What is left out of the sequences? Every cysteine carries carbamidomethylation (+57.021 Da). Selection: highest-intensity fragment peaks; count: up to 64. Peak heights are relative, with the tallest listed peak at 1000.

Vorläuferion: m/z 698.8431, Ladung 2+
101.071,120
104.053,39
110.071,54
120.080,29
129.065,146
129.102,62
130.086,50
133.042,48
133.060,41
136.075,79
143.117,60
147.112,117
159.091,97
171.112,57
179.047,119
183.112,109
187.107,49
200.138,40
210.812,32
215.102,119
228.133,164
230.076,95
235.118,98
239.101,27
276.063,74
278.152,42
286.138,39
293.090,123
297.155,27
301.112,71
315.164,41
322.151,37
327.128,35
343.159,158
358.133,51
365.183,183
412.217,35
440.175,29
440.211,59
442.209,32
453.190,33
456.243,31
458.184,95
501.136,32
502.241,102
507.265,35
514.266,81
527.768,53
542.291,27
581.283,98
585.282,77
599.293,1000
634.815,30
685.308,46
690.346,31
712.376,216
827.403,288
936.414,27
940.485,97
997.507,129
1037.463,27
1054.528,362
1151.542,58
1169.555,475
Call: GAVDGGLDIPHSMK (prob. 0.99)
Mods: none
Elemental formula: C59H97N17O20S
Monoisotopic mass: 1395.6816 Da
Precursor mass error: -7.2 ppm
Matched intensity: 76%
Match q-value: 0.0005
Precursor neutral mass: 1395.672 Da
Stretches of unproven order: G1-A2
Peak identities: a_2 = 101.071 | immonium M = 104.053 | immonium H = 110.071 | b_2 = 129.065 | y_1-18 = 129.102 | y_1-17 = 130.086 | int(AV-28) = 143.117 | y_1 = 147.112 | int(AV) = 171.112 | int(VD-28) = 187.107 | a_3 = 200.138 | int(VD) = 215.102 | b_3 = 228.133 | int(DGG) = 230.076 | int(PH) = 235.118 | y_2 = 278.152 | int(AVD) = 286.138 | a_4 = 315.164 | int(PHS) = 322.151 | b_4 = 343.159 | y_3 = 365.183 | int(PHSM) = 453.190 | y_4 = 502.241 | y_10^2 = 527.768 | y_5-18 = 581.283 | y_11^2 = 585.282 | y_5 = 599.293 | y_12^2 = 634.815 | b_8 = 685.308 | y_6 = 712.376 | y_7 = 827.403 | y_8 = 940.485 | y_9 = 997.507 | y_10 = 1054.528 | y_11-18 = 1151.542 | y_11 = 1169.555

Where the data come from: The sample was sourced from Actinia fragacea. Experimental condition: extract: SDT buffer protein extract, trypsin digest. The peptides come from proteins digested with trypsin. The instrument was Q Exactive HF, and the fragmentation method was HCD.